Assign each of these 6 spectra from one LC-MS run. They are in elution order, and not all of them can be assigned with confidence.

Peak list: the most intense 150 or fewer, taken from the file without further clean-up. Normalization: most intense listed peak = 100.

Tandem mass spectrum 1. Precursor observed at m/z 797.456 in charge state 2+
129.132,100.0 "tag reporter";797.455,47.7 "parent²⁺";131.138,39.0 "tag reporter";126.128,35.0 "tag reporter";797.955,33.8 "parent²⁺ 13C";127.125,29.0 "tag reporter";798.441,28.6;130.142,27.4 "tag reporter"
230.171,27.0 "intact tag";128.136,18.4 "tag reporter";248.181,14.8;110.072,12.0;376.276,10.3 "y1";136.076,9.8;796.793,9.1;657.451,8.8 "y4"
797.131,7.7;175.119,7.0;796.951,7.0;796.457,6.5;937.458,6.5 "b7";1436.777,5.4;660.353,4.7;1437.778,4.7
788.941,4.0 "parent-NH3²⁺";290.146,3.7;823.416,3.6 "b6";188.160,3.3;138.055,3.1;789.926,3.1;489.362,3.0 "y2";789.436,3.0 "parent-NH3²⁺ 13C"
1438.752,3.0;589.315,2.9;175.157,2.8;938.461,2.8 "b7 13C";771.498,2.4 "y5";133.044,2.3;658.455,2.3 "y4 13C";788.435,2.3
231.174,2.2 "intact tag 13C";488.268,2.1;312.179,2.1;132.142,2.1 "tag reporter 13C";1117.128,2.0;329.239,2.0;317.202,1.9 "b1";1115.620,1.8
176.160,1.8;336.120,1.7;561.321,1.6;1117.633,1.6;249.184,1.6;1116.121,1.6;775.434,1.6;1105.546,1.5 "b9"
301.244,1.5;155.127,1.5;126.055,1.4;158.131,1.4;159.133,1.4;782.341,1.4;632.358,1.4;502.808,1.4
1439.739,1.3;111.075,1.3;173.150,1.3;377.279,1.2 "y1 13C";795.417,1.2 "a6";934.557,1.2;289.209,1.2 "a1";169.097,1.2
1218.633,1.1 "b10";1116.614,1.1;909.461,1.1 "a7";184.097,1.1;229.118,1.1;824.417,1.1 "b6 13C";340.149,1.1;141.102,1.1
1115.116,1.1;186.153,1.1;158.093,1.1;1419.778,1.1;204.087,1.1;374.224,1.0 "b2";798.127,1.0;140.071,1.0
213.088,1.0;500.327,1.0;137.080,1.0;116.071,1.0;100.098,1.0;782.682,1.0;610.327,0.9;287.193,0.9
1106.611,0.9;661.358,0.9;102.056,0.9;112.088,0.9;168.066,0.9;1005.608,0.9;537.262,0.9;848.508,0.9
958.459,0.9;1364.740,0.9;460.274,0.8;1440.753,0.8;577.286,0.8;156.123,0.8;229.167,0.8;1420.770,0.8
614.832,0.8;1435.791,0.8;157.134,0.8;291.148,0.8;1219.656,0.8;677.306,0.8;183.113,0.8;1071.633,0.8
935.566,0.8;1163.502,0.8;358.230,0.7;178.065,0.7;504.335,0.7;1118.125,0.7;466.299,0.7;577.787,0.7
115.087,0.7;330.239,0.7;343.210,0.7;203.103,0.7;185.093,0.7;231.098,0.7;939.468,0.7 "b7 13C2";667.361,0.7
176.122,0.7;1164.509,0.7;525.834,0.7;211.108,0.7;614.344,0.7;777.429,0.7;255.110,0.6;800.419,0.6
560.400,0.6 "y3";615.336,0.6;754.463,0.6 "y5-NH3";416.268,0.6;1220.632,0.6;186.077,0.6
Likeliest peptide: (tmt)-SGSTNFNPALK(tmt)
Chance of being right: 65%
Not ruled out: something unlisted (prob. 35%)

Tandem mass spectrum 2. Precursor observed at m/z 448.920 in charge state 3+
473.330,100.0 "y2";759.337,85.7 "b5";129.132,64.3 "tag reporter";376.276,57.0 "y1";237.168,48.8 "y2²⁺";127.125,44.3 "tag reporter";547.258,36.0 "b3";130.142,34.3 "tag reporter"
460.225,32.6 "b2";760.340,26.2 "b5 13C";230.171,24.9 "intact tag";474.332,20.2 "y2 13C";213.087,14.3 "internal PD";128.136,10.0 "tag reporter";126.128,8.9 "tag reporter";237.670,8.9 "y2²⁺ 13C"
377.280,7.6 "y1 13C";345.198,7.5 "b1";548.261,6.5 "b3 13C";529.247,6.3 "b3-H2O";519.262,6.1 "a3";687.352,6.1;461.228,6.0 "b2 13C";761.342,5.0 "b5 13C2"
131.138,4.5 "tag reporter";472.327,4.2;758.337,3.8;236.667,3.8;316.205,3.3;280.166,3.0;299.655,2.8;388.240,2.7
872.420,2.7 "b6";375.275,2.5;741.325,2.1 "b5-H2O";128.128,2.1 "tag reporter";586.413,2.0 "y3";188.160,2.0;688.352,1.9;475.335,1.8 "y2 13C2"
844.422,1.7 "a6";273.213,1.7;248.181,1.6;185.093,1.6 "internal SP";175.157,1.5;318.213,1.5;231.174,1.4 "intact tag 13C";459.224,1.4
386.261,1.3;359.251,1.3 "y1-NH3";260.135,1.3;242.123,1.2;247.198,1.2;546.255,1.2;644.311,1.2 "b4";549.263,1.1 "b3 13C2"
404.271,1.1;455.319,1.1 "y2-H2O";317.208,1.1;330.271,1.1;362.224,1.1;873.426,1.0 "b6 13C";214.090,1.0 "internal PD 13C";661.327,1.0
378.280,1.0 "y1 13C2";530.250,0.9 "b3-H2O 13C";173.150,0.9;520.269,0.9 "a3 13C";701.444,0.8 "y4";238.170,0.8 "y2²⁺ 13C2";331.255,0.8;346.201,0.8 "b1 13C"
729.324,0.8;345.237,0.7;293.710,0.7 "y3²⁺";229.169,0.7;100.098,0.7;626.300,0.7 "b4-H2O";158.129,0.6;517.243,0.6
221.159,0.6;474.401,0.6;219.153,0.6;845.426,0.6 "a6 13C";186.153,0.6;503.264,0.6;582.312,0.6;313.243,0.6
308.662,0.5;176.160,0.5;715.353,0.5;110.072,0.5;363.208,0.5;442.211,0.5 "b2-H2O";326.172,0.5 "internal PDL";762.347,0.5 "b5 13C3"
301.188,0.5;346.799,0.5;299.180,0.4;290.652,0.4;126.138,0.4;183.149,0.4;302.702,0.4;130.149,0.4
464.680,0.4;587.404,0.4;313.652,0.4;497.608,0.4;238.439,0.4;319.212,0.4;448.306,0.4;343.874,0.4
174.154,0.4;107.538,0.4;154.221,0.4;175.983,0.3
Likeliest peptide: (tmt)-DDSPDLPK(tmt)
Chance of being right: 99%
Not ruled out: none in contention
Organism: Bos taurus

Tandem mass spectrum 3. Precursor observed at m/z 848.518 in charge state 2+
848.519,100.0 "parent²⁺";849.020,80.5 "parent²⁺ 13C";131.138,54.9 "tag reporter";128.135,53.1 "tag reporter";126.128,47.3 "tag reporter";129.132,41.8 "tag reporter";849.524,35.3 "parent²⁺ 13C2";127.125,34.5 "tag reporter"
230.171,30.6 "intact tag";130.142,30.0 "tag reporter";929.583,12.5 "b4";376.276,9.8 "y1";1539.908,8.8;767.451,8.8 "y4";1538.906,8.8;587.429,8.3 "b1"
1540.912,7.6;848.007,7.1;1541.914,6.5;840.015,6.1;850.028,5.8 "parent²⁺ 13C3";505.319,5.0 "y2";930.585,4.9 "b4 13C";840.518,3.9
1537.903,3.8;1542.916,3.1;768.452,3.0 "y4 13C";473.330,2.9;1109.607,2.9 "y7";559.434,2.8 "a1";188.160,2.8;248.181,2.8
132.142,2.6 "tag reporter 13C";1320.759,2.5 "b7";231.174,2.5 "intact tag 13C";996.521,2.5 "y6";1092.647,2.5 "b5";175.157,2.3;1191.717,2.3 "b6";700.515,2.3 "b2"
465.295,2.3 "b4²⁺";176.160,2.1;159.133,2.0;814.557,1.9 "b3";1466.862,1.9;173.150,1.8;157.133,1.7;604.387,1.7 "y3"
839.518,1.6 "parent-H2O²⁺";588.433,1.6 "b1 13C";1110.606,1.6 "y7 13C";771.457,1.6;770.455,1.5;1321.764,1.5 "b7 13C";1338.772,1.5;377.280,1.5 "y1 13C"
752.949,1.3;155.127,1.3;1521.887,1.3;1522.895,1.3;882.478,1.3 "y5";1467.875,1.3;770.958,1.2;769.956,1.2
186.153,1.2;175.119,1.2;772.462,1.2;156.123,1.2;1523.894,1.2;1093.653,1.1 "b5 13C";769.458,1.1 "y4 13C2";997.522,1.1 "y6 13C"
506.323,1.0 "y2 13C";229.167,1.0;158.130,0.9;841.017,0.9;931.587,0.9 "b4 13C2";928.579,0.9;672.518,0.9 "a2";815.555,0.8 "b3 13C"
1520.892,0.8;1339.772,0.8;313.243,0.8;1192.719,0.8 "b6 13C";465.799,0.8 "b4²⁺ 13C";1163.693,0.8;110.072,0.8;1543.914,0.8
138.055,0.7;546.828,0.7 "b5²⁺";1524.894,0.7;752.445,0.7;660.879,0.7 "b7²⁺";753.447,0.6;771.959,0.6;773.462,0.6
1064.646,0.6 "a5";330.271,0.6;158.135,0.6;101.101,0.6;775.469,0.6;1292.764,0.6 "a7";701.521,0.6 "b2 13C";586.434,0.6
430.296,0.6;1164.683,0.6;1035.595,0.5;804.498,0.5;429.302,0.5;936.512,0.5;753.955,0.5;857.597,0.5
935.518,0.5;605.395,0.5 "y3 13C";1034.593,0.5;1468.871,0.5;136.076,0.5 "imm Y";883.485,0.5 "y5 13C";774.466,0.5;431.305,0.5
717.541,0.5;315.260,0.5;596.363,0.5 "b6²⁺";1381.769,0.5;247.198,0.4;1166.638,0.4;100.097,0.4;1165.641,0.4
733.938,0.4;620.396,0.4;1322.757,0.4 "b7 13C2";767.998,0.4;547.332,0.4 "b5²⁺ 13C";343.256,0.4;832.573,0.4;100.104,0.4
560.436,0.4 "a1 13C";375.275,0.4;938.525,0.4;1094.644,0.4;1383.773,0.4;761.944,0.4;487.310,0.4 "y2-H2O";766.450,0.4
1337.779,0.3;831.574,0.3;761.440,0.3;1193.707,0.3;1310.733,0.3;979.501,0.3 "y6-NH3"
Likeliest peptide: (tmt)-K(tmt)INDYVEK(tmt)
Chance of being right: 99%
Not ruled out: none in contention
Organism: Bos taurus

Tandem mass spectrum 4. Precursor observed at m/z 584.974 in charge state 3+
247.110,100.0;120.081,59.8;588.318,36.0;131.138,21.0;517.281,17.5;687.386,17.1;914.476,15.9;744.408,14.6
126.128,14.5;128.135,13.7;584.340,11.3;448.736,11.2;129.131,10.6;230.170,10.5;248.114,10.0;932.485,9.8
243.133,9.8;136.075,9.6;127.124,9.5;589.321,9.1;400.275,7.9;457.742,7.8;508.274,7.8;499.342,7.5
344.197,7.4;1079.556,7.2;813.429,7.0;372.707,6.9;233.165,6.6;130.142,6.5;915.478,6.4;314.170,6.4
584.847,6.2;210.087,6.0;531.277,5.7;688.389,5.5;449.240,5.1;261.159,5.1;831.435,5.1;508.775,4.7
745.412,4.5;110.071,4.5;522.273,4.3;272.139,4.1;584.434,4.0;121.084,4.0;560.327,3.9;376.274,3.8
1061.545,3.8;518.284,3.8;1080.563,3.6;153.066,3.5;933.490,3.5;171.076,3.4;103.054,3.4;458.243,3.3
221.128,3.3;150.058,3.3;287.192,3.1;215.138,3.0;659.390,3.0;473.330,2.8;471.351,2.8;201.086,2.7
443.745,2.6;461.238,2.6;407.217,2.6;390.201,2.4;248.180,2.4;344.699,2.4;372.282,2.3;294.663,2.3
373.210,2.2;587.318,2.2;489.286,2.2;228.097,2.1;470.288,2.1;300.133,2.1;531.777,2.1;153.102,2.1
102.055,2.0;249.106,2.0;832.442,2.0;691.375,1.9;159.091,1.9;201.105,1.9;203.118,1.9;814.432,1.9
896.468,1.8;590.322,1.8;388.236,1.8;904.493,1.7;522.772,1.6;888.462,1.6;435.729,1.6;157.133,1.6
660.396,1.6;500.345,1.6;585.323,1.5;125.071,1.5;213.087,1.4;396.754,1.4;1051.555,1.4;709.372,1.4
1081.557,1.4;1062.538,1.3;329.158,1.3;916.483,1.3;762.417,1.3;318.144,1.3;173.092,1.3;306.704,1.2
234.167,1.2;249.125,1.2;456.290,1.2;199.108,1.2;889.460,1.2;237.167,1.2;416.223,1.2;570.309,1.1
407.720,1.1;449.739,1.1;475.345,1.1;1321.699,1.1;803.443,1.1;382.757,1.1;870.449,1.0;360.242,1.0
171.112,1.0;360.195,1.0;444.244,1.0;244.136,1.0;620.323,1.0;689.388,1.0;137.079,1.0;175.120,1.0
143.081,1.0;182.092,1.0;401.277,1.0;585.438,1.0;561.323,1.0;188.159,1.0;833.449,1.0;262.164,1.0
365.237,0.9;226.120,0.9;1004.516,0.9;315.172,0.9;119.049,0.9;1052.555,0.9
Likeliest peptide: no reliable match

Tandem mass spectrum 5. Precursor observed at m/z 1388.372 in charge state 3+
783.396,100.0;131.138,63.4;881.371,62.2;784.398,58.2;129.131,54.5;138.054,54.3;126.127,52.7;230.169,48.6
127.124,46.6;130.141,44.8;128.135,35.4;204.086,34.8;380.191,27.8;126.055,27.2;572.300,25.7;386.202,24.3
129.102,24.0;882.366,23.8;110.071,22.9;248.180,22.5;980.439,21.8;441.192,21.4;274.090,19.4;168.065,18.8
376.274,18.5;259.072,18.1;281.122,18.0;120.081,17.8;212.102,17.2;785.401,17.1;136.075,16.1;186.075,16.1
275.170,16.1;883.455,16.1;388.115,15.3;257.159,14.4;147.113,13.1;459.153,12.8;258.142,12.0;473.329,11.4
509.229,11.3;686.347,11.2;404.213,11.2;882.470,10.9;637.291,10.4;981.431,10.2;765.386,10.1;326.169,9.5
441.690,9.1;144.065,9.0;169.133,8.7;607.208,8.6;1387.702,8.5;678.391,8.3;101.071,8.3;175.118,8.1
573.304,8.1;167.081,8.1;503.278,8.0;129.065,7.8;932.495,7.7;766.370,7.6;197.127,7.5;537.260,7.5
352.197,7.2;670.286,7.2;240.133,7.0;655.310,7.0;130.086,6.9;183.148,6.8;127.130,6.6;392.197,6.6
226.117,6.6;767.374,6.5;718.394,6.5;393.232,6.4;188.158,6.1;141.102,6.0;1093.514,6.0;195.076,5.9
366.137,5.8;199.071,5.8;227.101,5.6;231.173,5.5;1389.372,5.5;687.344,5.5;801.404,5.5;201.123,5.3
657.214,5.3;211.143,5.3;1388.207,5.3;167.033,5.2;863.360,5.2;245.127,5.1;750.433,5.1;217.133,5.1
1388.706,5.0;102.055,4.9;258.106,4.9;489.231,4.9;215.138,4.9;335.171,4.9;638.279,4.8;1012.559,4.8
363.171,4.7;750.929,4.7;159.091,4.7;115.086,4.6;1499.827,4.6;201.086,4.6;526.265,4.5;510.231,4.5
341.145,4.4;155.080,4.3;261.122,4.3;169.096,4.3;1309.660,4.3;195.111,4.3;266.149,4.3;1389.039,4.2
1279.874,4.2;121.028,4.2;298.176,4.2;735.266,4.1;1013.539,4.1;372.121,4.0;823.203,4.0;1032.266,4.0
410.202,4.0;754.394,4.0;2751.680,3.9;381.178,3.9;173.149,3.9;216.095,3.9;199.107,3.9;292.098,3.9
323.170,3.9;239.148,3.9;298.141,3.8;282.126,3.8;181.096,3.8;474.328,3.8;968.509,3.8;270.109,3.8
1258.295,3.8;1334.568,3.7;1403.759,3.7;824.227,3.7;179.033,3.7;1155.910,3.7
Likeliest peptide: no reliable match

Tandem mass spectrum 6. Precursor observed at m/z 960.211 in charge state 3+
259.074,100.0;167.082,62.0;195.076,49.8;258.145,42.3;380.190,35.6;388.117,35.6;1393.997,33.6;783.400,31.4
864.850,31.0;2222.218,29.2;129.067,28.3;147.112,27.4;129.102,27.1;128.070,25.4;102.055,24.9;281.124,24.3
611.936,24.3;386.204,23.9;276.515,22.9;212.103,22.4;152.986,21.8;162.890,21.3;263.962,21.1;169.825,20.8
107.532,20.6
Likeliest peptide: none found

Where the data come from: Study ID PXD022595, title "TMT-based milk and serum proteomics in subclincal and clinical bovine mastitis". In terms of species, the sample is from Bos taurus. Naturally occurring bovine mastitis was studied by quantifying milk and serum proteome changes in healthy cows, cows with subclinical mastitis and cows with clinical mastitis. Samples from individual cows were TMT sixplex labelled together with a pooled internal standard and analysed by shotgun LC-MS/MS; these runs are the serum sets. Digested with trypsin. Acquisition was done on Q Exactive.